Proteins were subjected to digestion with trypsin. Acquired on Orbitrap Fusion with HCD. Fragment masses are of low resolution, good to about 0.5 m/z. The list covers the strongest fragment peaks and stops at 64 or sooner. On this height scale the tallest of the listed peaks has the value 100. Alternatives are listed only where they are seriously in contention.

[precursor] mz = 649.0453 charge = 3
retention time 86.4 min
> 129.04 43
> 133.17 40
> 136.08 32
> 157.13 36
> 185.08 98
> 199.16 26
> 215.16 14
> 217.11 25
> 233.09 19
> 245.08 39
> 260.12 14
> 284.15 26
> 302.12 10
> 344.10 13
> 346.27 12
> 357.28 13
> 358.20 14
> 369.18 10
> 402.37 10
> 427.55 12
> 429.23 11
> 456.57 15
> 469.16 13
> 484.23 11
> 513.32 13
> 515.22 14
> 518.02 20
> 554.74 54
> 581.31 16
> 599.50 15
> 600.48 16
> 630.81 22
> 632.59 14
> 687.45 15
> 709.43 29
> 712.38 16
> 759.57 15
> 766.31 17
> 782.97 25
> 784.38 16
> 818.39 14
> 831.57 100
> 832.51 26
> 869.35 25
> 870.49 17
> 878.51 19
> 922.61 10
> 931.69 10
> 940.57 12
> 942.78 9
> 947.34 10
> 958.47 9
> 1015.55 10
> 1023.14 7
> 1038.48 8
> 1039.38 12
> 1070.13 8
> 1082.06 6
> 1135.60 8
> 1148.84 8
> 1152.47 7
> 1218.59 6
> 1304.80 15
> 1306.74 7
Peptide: IAVPFISTTHYSLLAALK (prob. 99%)
Modified residues: none; Calculated mass: 1944.1084 Da; Matched intensity: 44%; Neutral mass: 1944.114 Da
Peak assignments: 831.57 = y15++, 185.08 = b2, 554.74 = y15+++, 129.04 = y1-H2O, 157.13 = a2, 136.08 = immonium Y, 709.43 = y13++, 284.15 = b3, 782.97 = y14++, 878.51 = y8, 1304.80 = y12, 260.12 = y2, 515.22 = y5, 358.20 = y7++, 402.37 = y4, 1015.55 = y9